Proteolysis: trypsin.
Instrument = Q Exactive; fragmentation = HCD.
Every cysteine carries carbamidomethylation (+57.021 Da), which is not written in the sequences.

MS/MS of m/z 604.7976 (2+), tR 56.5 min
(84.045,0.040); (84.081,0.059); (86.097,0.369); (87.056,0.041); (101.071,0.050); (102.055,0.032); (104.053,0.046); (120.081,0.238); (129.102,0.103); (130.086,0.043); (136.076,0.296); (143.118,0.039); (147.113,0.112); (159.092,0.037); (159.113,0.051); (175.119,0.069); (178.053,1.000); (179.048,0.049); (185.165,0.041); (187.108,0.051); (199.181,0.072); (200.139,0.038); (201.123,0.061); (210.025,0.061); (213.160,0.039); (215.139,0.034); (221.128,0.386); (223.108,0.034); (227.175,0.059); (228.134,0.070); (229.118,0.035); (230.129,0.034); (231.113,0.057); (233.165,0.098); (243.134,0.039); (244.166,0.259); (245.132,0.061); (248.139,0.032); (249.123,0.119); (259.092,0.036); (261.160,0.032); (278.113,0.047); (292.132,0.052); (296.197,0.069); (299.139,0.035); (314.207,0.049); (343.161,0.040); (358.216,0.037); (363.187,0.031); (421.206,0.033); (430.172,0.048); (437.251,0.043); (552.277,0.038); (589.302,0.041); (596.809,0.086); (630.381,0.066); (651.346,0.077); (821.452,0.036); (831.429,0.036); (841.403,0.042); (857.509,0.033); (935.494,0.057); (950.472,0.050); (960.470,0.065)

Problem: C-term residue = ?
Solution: Lysine (K).

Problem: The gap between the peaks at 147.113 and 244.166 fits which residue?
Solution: The difference is 97.053, which corresponds to proline (P), residue mass 97.053.

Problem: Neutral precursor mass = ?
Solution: 1207.581 Da; that is (m/z − 1.00728) times 2.

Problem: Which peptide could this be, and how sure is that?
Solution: TFEEIVMDPK, near certain, 99%

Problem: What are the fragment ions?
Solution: immonium E-18 (84.05), immonium K-17 (84.08), immonium L/I (86.10), immonium E (102.06), immonium M (104.05), immonium F (120.08), y1-18 (129.10), y1-17 (130.09), y1 (147.11), a2 (221.13), b2-18 (231.11), y2 (244.17), b2 (249.12), y5 (589.30), y7 (831.43), y8 (960.47)

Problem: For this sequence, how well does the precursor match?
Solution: A theoretical m/z of 604.7970 puts the error at +1.0 ppm.